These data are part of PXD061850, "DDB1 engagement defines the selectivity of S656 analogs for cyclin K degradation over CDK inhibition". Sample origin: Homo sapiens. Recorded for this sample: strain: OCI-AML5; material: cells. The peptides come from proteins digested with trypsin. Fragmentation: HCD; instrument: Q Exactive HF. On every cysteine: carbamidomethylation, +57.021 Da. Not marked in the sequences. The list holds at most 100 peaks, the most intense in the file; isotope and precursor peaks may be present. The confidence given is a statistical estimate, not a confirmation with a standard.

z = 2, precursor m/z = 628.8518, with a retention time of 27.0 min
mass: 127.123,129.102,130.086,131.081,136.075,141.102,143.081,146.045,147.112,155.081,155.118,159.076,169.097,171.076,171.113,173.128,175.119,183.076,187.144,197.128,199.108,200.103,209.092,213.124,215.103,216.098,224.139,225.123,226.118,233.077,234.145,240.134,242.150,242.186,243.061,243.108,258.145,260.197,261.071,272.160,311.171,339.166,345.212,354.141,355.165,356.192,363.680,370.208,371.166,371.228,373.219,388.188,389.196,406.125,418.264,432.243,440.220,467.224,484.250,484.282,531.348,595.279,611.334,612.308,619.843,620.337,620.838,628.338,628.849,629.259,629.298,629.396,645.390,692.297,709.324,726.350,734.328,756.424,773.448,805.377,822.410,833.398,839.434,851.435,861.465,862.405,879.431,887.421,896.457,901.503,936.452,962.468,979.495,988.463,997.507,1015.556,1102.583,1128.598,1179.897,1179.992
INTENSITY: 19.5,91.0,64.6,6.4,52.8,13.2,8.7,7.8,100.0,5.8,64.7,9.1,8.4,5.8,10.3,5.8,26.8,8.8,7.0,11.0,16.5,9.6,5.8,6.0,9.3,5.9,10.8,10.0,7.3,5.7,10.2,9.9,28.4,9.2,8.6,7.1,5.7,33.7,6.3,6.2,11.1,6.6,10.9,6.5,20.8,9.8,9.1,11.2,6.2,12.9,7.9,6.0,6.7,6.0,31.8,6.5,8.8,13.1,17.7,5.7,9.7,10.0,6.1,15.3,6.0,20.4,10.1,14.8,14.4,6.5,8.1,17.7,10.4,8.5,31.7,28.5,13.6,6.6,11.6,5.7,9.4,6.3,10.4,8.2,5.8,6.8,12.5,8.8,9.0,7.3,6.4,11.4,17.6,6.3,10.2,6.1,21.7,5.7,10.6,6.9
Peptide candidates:
  [+26.0157]-KSNQQNLGTIK [0.90]
PTMs: an acetaldehyde adduct on the N-terminus
Calculated monoisotopic mass: 1255.6884 Da
Mass error: +0.5 ppm
Cleavages seen: 10 of 10
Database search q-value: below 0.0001
Species: Homo sapiens
Observed mass: 1255.689 Da
Residues whose order the peaks leave open: none
Assignments: y1 147.112 | y1-H2O 129.102 | b1 155.118 | y1-NH3 130.086 | y2 260.197 | y4 418.264 | b6-NH3 709.324 | b6 726.350 | b2 242.150 | y10 1102.583 | b6-NH3²⁺ 355.165 | p-NH3²⁺ 620.337 | a1 127.123 | b4 484.250 | b9-H2O 979.495 | b5 612.308 | p²⁺ 628.849 | b4-NH3 467.224 | b8-NH3 879.431 | y7 773.448 | b2-H2O 224.139 | y6 645.390 | b7 839.434 | LG internal 171.113 | b9 997.507 | p-NH3²⁺ iso1 620.838 | b2-NH3 225.123 | b5-NH3 595.279 | b3 356.192 | y5 531.348 | b7-NH3 822.410 | y2-H2O 242.186 | b6²⁺ 363.680 | GT internal 159.076 | b8 896.457 | b8-NH3²⁺ 440.220 | y8 901.503 | NQ internal 243.108 | b3-NH3 339.166 | y7-NH3 756.424 | GT-CO internal 131.081 | LGT internal 272.160 | NQQ internal 371.166 | y9 1015.556 | p-H2O²⁺ 619.843